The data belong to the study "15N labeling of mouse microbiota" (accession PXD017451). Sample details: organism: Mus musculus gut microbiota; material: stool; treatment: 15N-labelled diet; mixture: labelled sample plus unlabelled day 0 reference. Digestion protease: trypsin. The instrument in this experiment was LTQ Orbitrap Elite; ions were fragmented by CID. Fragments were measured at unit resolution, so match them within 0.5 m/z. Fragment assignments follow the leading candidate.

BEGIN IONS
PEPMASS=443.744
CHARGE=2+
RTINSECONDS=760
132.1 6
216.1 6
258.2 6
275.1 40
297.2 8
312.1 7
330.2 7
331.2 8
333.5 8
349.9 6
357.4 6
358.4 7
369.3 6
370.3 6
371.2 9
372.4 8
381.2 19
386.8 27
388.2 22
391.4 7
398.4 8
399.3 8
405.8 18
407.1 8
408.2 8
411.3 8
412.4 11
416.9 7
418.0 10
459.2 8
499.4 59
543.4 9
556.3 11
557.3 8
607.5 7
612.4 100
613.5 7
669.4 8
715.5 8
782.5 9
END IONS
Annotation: 258.2 [b2-17] | 275.1 [b2] | 331.2 [y3] | 371.2 [b3-17] | 386.8 [y7^2] | 388.2 [b3] | 411.3 [y4-17] | 459.2 [b4] | 499.4 [y5] | 556.3 [b5] | 612.4 [y6] | 613.5 [y6 iso1] | 669.4 [b6]
Leading candidate: NC(+57.02)LAPIAK
Assignment confidence: 50%
Alternative assignments: NC(+57.02)LAPLAK, probability 50%
Neutral mass: 885.473 Da